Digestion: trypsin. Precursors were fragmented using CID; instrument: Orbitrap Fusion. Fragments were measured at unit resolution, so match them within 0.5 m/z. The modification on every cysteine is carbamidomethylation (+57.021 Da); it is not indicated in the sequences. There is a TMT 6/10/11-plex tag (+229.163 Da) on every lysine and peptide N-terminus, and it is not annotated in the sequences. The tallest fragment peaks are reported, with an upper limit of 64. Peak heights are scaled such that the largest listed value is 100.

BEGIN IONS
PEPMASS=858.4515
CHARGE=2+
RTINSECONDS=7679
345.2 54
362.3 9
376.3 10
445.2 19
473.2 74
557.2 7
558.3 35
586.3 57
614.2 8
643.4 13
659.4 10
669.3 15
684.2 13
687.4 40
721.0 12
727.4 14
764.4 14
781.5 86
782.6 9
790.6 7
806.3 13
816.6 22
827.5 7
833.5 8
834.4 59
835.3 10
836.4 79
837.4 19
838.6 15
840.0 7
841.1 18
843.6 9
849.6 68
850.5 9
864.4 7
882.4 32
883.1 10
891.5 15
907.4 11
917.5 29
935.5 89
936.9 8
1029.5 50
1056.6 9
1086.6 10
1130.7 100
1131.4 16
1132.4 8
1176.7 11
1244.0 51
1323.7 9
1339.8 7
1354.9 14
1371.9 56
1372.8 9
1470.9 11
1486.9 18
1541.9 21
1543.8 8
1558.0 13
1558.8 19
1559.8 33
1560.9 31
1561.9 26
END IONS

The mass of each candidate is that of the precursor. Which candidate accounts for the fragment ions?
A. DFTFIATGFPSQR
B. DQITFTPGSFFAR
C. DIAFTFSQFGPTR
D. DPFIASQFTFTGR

Answer: B, DQITFTPGSFFAR. Matched ions (b and y): 3 for A, 17 for B, 3 for C and 3 for D.

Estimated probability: 0.99
Ion assignments:
y7+ 781.5
y8+ 882.4
y9+ 1029.5
y10+ 1130.7
y12+ 1371.9
b1+ 345.2
b2+ 473.2
b3+ 586.3
b4+ 687.4
b5+ 834.4
b6+ 935.5
b9+ 1176.7
b10+ 1323.7
b11+ 1470.9
b12+ 1541.9
y3-NH3+ 376.3
y7-NH3+ 764.4
y8-H2O+ 864.4
b5-H2O+ 816.6
b6-H2O+ 917.5
a2+ 445.2
a3+ 558.3
a4+ 659.4
prec-H2O++ 849.6
y7+ 13C 782.6
b5+ 13C 835.3
y12+ 13C 1372.8